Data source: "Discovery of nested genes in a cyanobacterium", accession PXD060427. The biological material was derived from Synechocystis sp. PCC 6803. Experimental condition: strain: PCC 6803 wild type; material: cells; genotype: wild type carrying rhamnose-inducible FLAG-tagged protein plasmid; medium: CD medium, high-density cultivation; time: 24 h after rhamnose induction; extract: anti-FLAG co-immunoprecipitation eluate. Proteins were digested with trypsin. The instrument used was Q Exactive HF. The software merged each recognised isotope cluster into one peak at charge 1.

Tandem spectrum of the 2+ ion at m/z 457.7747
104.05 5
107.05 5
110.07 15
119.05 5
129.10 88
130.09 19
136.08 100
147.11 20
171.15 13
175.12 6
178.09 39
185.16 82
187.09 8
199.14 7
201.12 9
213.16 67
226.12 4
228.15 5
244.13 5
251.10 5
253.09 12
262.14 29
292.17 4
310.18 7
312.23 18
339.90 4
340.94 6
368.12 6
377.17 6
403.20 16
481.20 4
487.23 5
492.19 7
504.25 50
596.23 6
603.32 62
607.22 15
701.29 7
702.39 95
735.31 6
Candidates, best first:
1. VIVVTGGNR 0.99
Molecular formula: C39H71N13O12
Calculated monoisotopic mass: 913.5345 Da
Mass error: +0.4 ppm
Matched intensity: 49%
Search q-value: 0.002
From protein: Acetoacetyl-CoA reductase (phaB, P73826)
Precursor neutral mass: 913.535 Da
Residues the ladder does not order: V1-I2, G6-N8
Peaks accounted for:
104.05 5 ?
107.05 5 ?
110.07 15 ?
119.05 5 ?
129.10 88 ?
130.09 19 ?
136.08 100 ?
147.11 20 ?
171.15 13 internal VV-CO
175.12 6 y1
178.09 39 ?
185.16 82 a2
187.09 8 ?
199.14 7 internal VV
201.12 9 internal VT
213.16 67 b2
226.12 4 ?
228.15 5 ?
244.13 5 ?
251.10 5 ?
253.09 12 ?
262.14 29 ?
292.17 4 ?
310.18 7 ?
312.23 18 b3
339.90 4 ?
340.94 6 ?
368.12 6 ?
377.17 6 ?
403.20 16 y4
481.20 4 ?
487.23 5 y5-NH3
492.19 7 ?
504.25 50 y5
596.23 6 ?
603.32 62 y6
607.22 15 ?
701.29 7 ?
702.39 95 y7
735.31 6 ?